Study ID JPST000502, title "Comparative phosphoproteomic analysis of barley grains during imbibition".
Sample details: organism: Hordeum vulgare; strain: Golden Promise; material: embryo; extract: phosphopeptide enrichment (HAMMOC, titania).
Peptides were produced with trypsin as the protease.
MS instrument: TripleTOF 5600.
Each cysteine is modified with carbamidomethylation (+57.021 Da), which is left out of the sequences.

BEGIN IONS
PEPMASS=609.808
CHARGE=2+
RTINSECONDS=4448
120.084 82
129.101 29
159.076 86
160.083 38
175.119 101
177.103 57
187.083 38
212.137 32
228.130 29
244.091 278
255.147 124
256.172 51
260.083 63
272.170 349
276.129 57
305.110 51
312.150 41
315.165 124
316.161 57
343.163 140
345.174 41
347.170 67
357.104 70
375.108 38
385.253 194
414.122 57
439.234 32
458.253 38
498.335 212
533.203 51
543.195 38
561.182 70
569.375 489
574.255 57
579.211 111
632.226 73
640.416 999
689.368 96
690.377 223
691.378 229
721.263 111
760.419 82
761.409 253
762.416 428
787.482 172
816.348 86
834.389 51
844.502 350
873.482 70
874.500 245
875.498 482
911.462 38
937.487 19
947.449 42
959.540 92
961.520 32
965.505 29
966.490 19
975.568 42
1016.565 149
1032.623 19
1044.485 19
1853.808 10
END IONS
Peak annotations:
m/z 175.119: y1
m/z 272.170: y2
m/z 385.253: y3
m/z 498.335: y4
m/z 569.375: y5
m/z 640.416: y6
m/z 787.482: y7
m/z 844.502: y8
m/z 959.540: y9
m/z 1016.565: y10
m/z 260.083: b3
m/z 375.108: b4
m/z 579.211: b6
m/z 947.449: b10
m/z 1044.485: b11
m/z 255.147: y2-NH3
m/z 357.104: b4-H2O
m/z 414.122: b5-H2O
m/z 632.226: b7-H2O
m/z 816.348: b9-H2O
m/z 347.170: internal-GFAA
m/z 120.084: immonium F
Rank 1: SDGDGFAAIIPR
How sure: 99%
Precursor neutral mass: 1217.601 Da; Order not fixed by the main ion series: S1-D2